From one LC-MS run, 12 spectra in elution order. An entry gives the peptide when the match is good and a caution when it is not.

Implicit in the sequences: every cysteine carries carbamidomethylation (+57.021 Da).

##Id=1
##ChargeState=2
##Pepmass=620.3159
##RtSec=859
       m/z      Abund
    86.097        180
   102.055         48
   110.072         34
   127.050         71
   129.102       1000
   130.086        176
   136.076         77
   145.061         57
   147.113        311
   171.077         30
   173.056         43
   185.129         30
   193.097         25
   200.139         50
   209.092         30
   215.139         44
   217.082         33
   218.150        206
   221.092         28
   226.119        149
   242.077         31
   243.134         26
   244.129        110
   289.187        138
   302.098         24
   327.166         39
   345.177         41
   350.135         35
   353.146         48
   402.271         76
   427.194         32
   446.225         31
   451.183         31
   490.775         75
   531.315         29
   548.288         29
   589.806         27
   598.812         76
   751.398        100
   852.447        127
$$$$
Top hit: (carb)-TDKTGYELAAK, probability 0.90
Interpreted peaks: y1 = 147.11; y2 = 218.15; y3 = 289.19; y4 = 402.27; y5 = 531.32; y7 = 751.40; y8 = 852.45; y9++ = 490.78; y10++ = 548.29; b1 = 145.06; y1-H2O = 129.10; y1-NH3 = 130.09; y2-H2O = 200.14; b2-H2O = 242.08; internal LA = 185.13; internal GY-CO = 193.10; internal EL-CO = 215.14; internal GY = 221.09; internal EL = 243.13; internal DK = 244.13; internal DKT-H2O = 327.17; internal DKT = 345.18; internal GYE = 350.14; internal TGYE = 451.18; imm L/I = 86.10; imm E = 102.06; imm Y = 136.08

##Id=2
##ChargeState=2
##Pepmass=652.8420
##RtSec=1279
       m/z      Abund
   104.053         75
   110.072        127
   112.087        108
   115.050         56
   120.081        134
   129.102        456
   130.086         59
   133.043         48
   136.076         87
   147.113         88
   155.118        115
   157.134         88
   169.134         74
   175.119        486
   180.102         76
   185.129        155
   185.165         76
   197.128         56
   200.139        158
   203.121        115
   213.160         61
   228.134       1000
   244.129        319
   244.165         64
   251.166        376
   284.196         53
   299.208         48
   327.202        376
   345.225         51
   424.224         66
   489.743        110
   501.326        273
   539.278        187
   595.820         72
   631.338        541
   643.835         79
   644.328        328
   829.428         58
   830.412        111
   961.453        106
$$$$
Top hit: (carb)-AIVMGSSDGLRR, probability 0.90
Interpreted peaks: y1 = 175.12; y4 = 501.33; y8++ = 424.22; y9++ = 489.74; y10++ = 539.28; y11++ = 595.82; b1 = 115.05; b2 = 228.13; b3 = 327.20; y8-H2O = 829.43; y8-NH3 = 830.41; y9-NH3 = 961.45; a2 = 200.14; a3 = 299.21; prec-H2O++ = 643.84; prec-NH3++ = 644.33; internal IV-CO = 185.17; internal IV = 213.16; imm M = 104.05; imm R-NH3 = 112.09

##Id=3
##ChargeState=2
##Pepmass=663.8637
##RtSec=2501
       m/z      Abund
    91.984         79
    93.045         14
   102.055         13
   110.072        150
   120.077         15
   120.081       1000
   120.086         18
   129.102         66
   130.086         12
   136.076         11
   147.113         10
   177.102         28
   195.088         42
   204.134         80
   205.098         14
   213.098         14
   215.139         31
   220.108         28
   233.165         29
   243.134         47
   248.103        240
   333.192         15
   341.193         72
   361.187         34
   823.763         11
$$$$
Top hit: (carb)-GFLEGLNVIHGK, probability 0.35
Interpreted peaks: y1 = 147.11; y2 = 204.13; y3 = 341.19; b2 = 248.10; b3 = 361.19; y1-H2O = 129.10; y1-NH3 = 130.09; a2 = 220.11; a3 = 333.19; internal HG = 195.09; internal LE-CO = 215.14; internal LE = 243.13; imm E = 102.06; imm H = 110.07; imm F = 120.08

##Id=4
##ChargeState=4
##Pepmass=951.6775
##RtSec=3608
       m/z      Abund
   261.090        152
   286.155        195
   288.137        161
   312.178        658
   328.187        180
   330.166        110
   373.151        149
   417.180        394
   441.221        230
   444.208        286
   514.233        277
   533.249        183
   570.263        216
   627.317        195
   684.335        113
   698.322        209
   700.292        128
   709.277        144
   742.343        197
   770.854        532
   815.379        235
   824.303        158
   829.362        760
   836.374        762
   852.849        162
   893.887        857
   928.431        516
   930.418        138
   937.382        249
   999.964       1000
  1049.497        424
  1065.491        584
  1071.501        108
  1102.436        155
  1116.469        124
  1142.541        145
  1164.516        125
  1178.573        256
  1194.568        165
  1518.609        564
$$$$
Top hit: VGMEPLGMDGESEGEWVVLDMGSSMLHVMQEEHR at M+2, probability 0.99
Interpreted peaks: y2 = 312.18; y3 = 441.22; y4 = 570.26; y5 = 698.32; y6 = 829.36; y7 = 928.43; y8 = 1065.49; y8++ = 533.25; y9 = 1178.57; y12++ = 742.34; y13++ = 770.85; y14++ = 836.37; y15++ = 893.89; y17++ = 999.96; y18++ = 1049.50; y19++ = 1142.54; b3 = 288.14; b4 = 417.18; b5 = 514.23; b6 = 627.32; b7 = 684.34; b8 = 815.38; b11 = 1116.47; b15 = 1518.61; internal ME = 261.09; internal WV = 286.16; internal VLD = 328.19; internal GEW = 373.15

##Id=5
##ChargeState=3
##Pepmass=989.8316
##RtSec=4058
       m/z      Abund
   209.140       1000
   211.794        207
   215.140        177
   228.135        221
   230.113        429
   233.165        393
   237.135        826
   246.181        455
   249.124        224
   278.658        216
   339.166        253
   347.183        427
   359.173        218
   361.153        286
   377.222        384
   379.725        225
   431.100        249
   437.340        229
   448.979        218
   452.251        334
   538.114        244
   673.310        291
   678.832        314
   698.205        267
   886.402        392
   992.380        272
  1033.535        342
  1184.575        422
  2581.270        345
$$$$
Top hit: HVQFTGSEVAQLFLDNFEANLTQMVK at M+1, probability 0.55
Interpreted peaks: y2 = 246.18; y3 = 377.22; y9 = 1033.54; b2 = 237.14; b8 = 886.40; b11 = 1184.58; b3-H2O = 347.18; a2 = 209.14; internal LT = 215.14; internal VQ = 228.14; internal TQ = 230.11; internal FT = 249.12; internal QMV = 359.17; internal TQM = 361.15

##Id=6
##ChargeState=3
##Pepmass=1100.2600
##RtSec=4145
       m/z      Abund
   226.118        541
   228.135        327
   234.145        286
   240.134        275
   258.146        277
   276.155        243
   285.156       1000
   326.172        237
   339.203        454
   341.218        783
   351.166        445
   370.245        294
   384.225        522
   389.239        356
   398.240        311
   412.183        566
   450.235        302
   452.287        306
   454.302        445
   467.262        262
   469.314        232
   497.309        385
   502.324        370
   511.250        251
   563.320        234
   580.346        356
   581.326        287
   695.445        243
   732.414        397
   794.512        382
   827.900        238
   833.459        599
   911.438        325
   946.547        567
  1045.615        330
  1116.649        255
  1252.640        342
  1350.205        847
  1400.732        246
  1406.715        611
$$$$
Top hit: VLGNLTPITCRPADLLDAEMAVLTTELLEK at M+2, probability 0.90
Interpreted peaks: y2 = 276.16; y3 = 389.24; y4 = 502.32; y6 = 732.41; y7 = 833.46; y8 = 946.55; y9 = 1045.62; y10 = 1116.65; y24++ = 1350.21; y25++ = 1400.73; b4 = 384.23; b5 = 497.31; y2-H2O = 258.15; b6-H2O = 580.35; b6-NH3 = 581.33; a5 = 469.31; internal LGN = 285.16; internal LGNL = 398.24

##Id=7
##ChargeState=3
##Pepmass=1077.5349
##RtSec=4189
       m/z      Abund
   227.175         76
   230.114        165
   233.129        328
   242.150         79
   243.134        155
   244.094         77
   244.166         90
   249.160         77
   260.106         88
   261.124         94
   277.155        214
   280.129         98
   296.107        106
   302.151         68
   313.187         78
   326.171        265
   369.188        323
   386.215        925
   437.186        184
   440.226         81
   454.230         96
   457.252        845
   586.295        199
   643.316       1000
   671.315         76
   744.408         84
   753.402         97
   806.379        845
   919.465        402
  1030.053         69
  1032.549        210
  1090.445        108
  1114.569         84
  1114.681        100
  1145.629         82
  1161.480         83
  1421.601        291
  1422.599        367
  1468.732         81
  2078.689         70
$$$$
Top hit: GFPIDQLANNADYLEVCYILLYGEAPNR at M+2, probability 0.85
Interpreted peaks: y3 = 386.22; y4 = 457.25; y5 = 586.30; y6 = 643.32; y7 = 806.38; y8 = 919.47; y9 = 1032.55; y10 = 1145.63; y12 = 1468.73; b3 = 302.15; y3-NH3 = 369.19; y4-NH3 = 440.23; internal IL = 227.18; internal QL = 242.15; internal LE = 243.13; internal DQ = 244.09; internal YL-CO = 249.16; internal VC = 260.11; internal YL = 277.16; internal QLA = 313.19; internal PID = 326.17; internal CYI = 437.19; internal PIDQ = 454.23

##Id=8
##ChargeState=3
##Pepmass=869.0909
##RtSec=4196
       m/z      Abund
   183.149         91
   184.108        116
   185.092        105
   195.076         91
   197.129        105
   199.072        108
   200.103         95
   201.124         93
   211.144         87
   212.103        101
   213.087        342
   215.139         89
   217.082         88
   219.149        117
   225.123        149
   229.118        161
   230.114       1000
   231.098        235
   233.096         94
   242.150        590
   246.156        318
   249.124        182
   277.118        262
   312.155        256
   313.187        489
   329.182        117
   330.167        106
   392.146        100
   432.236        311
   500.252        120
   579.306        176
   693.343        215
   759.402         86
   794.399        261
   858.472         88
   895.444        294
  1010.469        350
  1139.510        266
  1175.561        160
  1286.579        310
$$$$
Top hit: LQALGFEVETMVFEDTTNFWAR at M+1, probability 0.99
Interpreted peaks: y2 = 246.16; y3 = 432.24; y4 = 579.31; y5 = 693.34; y6 = 794.40; y7 = 895.44; y8 = 1010.47; y9 = 1139.51; y10 = 1286.58; b2 = 242.15; b3 = 313.19; b7 = 759.40; b8 = 858.47; b2-NH3 = 225.12; internal DT-H2O = 199.07; internal QA = 200.10; internal EV-CO = 201.12; internal ET-H2O = 213.09; internal DT = 217.08; internal EV = 229.12; internal ET = 231.10; internal TM = 233.10; internal FE-CO = 249.12; internal FE = 277.12; internal VET-H2O = 312.16; internal VET = 330.17; internal FED = 392.15

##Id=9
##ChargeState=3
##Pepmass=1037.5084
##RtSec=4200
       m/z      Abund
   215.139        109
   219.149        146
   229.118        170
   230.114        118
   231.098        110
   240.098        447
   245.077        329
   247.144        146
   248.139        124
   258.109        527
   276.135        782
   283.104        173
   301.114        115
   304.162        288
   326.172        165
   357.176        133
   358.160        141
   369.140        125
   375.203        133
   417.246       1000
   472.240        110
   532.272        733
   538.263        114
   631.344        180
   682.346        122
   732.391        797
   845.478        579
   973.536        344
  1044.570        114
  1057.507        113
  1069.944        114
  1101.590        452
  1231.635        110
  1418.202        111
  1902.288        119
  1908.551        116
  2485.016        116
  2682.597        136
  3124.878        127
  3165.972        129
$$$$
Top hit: LTEQEVDEIFQFVEGNEGAQLTVDLER at M+2, probability 0.80; or LTEQEVDEIFQFVEGN(deam)EGAQLTVDLER at M+1, probability 0.05
Interpreted peaks (first sequence): y2 = 304.16; y3 = 417.25; y4 = 532.27; y5 = 631.34; y6 = 732.39; y7 = 845.48; y8 = 973.54; y9 = 1044.57; y10 = 1101.59; b2 = 215.14; b4 = 472.24; b9 = 1057.51; b3-H2O = 326.17; b6-H2O = 682.35; internal FV-CO = 219.15; internal EV = 229.12; internal EQ-CO = 230.11; internal TE = 231.10; internal EQ-H2O = 240.10; internal DE = 245.08; internal FV = 247.14; internal FQ-CO = 248.14; internal EQ = 258.11; internal FQ = 276.14; internal EGN-H2O = 283.10; internal EGN = 301.11; internal QEV = 357.18; internal DEI = 358.16; internal QFV = 375.20

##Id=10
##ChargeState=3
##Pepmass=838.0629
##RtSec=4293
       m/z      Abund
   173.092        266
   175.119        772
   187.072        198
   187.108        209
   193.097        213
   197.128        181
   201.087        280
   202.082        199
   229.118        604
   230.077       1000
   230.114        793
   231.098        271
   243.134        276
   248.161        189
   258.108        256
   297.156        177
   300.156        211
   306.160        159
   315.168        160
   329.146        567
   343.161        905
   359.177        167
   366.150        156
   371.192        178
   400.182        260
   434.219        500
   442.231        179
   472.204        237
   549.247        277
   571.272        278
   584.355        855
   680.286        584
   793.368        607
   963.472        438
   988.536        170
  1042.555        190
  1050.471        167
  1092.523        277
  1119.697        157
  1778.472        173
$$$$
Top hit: AAADIMNYLDNNIEGILMDQMR at M+1, probability 0.40; or AAADIMNYLDNNLEGLLMDQMR at M+1, probability 0.40
Interpreted peaks (first sequence): y1 = 175.12; y2 = 306.16; y3 = 434.22; y4 = 549.25; y5 = 680.29; y6 = 793.37; y9 = 1092.52; b4 = 329.15; b5 = 442.23; internal AAD = 258.11; internal ADI = 300.16; internal LDN = 343.16; internal IMN = 359.18; internal AADI = 371.19

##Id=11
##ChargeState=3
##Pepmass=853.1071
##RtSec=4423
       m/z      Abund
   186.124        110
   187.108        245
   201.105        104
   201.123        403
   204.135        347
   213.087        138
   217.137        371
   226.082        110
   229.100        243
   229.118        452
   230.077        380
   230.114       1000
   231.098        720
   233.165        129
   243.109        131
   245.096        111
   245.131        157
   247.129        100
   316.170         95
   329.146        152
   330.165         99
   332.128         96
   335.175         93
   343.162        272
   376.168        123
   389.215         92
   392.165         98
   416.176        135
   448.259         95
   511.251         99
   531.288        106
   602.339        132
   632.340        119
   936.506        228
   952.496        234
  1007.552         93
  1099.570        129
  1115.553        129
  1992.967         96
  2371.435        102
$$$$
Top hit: LMAENQLSVNDLIYPM(ox)FILMGK at M+1, probability 0.85
Interpreted peaks: y2 = 204.14; y3 = 335.18; y4 = 448.26; y8 = 952.50; y9 = 1115.55; b2 = 245.13; b3 = 316.17; y2-H2O = 186.12; y2-NH3 = 187.11; a2 = 217.14; internal VND = 329.15; internal MAE = 332.13; internal NDL = 343.16; internal PM(ox)F = 392.17; internal SVND = 416.18

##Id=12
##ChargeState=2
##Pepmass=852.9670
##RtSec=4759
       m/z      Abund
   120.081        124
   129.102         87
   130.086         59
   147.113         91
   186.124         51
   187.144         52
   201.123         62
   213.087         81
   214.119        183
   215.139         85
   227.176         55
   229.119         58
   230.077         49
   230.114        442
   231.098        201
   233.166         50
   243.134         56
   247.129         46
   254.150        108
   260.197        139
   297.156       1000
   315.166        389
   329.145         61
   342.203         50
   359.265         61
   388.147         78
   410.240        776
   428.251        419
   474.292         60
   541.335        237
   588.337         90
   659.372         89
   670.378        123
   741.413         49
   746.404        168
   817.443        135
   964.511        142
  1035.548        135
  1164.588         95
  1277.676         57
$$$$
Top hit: (carb)-GITLLEAFASANDVLK, probability 0.90
Interpreted peaks: y1 = 147.11; y2 = 260.20; y3 = 359.27; y4 = 474.29; y5 = 588.34; y6 = 659.37; y7 = 746.40; y8 = 817.44; y9 = 964.51; y10 = 1035.55; y11 = 1164.59; y12 = 1277.68; b2 = 214.12; b3 = 315.17; b4 = 428.25; b5 = 541.34; b6 = 670.38; b7 = 741.41; y1-H2O = 129.10; y1-NH3 = 130.09; b3-H2O = 297.16; b4-H2O = 410.24; a2 = 186.12; internal IT-CO = 187.14; internal IT = 215.14; internal LL = 227.18; internal ND = 230.08; internal ASA = 230.11; internal LE = 243.13; internal NDV = 329.15; internal SAND = 388.15; imm F = 120.08

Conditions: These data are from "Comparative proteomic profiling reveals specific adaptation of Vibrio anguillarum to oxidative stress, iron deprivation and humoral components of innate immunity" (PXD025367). Origin (species): Vibrio anguillarum. The study examines how the fish pathogen Vibrio anguillarum adapts its proteome to conditions mimicking vibriosis: growth phase, oxidative stress, iron limitation and exposure to salmon serum (complement). Cell pellets and secretomes were profiled by label-free proteomics. Proteins were digested with trypsin. Acquisition: HCD on Q Exactive.